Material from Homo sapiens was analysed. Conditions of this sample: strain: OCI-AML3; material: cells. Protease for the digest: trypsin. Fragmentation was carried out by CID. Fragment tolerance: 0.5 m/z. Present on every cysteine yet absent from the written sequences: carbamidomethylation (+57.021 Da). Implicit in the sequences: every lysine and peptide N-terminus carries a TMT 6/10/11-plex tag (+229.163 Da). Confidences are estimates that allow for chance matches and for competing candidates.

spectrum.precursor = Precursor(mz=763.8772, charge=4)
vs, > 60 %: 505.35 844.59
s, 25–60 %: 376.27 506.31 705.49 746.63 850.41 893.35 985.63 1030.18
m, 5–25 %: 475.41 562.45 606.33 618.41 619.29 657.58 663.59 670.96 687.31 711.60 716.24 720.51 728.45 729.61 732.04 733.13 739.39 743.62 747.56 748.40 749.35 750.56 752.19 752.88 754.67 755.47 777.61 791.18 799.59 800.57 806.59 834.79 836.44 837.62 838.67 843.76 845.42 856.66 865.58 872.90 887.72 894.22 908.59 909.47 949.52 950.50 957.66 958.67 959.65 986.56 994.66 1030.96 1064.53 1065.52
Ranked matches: {"LCYVALDFEQEM[+15.9949]ATAAS[+27.9949]SSSLEK": "25%", "LCYVALDFEQEM[+15.9949]ATAASS[+27.9949]SSLEK": "25%", "LCYVALDFEQEM[+15.9949]ATAASSS[+27.9949]SLEK": "25%", "LCYVALDFEQEM[+15.9949]ATAASSSS[+27.9949]LEK": "5%"}
The fragments leave the site open.
Observed mass: 3051.480 Da
Peak assignments (first sequence): 376.27 is y1 | 505.35 is y2 | 618.41 is y3 | 705.49 is y4 | 1065.52 is y8 | 728.45 is y12++ | 836.44 is b5 | 949.52 is b6 | 1064.53 is b7 | 799.59 is b11++ | 872.90 is b12++ | 908.59 is b13++ | 1030.18 is b16++ | 985.63 is b15-H2O++ | 994.66 is b15++ or y7 | 506.31 is y2 iso1